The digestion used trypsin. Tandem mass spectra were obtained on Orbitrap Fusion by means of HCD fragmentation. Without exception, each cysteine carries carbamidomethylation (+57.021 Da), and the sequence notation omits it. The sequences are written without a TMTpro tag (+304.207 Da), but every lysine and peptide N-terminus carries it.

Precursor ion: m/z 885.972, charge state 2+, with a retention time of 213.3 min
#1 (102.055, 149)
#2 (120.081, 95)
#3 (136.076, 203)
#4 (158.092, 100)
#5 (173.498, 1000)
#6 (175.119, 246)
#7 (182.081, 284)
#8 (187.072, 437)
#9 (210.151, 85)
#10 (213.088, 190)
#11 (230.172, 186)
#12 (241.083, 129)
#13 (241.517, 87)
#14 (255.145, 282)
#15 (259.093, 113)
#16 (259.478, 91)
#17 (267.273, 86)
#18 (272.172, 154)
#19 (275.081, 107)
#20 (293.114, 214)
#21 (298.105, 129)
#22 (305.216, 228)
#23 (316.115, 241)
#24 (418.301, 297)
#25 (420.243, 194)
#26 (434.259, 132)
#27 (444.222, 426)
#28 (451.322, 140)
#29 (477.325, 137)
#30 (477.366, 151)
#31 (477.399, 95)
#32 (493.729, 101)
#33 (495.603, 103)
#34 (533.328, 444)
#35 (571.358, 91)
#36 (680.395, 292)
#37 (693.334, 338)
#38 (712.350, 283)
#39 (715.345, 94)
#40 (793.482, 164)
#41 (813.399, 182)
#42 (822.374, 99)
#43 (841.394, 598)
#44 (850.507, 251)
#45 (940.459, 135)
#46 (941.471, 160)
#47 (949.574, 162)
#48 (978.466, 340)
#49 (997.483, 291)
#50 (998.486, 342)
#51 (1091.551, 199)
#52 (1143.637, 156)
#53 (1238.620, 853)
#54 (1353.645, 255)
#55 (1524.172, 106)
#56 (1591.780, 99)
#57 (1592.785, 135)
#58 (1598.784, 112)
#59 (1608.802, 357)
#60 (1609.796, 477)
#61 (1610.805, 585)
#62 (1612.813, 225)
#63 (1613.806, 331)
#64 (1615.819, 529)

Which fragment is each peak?
102.055: E immonium, 120.081: F immonium, 136.076: Y immonium, 158.092: y1-NH3, 175.119: y1, 255.145: y2-NH3, 272.172: y2, 305.216: whole tag, 418.301: b1, 533.328: b2, 680.395: b3, 693.334: y6, 793.482: b4, 822.374: y7, 850.507: b5, 949.574: b6, 978.466: y9, 1091.551: y10, 1238.620: y11, 1353.645: y12

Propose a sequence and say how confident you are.
LDFIGVEGSNYPR - 99%